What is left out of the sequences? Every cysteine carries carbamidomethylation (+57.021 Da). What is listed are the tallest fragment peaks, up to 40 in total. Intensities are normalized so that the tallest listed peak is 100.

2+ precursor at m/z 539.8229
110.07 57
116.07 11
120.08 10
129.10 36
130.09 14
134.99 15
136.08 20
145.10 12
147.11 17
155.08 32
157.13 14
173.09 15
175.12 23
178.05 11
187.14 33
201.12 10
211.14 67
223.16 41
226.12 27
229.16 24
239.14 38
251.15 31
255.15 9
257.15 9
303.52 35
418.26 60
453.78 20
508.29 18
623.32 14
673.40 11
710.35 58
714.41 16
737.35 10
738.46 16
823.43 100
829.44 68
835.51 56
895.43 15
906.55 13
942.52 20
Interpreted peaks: y7^2 = 418.26, immonium H = 110.07, y7 = 835.51, b2-H2O = 155.08, b3-H2O = 226.12, y1 = 175.12, y8^2 = 453.78, y6 = 738.46, b2 = 173.09, y8 = 906.55, a2 = 145.10
Putative IDs:
* ATAPSIHLIR, 0.90
Formula: C48H83N15O13
Precursor mass error: +1.6 ppm
Explained intensity: 30%
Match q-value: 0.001
From protein: Stage IV sporulation protein A (spoIVA, A0ABT6TF68)
Protein positions: 395-404

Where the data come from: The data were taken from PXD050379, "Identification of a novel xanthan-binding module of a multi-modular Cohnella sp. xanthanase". Biological source: Cohnella sp. Experimental condition: strain: 56 VKM B-36720; genome: JAZDQE000000000; material: culture supernatant (secretome); extract: in-gel tryptic digest. The proteins had been digested by trypsin. Instrument used: Q Exactive HF. Fragmentation used: HCD.